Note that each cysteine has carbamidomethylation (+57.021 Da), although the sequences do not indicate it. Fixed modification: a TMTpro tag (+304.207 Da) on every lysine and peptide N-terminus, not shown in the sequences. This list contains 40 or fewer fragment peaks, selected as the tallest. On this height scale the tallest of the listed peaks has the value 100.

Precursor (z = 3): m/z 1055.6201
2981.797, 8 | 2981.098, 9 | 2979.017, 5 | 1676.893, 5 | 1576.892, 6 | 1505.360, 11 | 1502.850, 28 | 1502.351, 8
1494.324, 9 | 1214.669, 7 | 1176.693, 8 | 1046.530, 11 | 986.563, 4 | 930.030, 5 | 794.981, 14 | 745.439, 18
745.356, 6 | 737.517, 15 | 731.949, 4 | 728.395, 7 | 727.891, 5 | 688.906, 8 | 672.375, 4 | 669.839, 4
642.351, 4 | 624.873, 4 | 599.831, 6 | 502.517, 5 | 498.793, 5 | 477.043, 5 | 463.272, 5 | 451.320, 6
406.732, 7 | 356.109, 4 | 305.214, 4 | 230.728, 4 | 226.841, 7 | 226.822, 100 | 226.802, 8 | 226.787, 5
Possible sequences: {"KPDLDAQLVAESIAQQLEKR": "90%"}
Precursor error: -0.1 ppm | Backbone bonds with an ion: 6 of 19 | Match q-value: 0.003 | Source protein: Small ribosomal subunit protein uS3 (rpsC, Q6MJ20) | Residues: 108-127 | Neutral mass: 3163.838 Da | Residues whose order the peaks leave open: P2-A6, A10-I13, A14-R20
Peak identities:
m/z 1176.693: y7
m/z 1576.892: y11
m/z 1214.669: y19^2+
m/z 737.517: b1
m/z 624.873: b6^2+
m/z 688.906: b7^2+
m/z 745.439: b8^2+
m/z 794.981: b9^2+
m/z 930.030: b12-NH3^2+
m/z 986.563: b13-NH3^2+
m/z 305.214: intact tag

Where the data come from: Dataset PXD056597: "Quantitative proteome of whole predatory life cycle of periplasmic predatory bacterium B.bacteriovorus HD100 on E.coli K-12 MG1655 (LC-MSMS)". The sample under study is from Bdellovibrio bacteriovorus HD100. Sample details: strain: HD100 and K-12 MG1655; material: cell pellet; genotype: wild type; medium: Ca/HEPES buffer. The digestion used trypsin. The measurements were made on Orbitrap Fusion Lumos.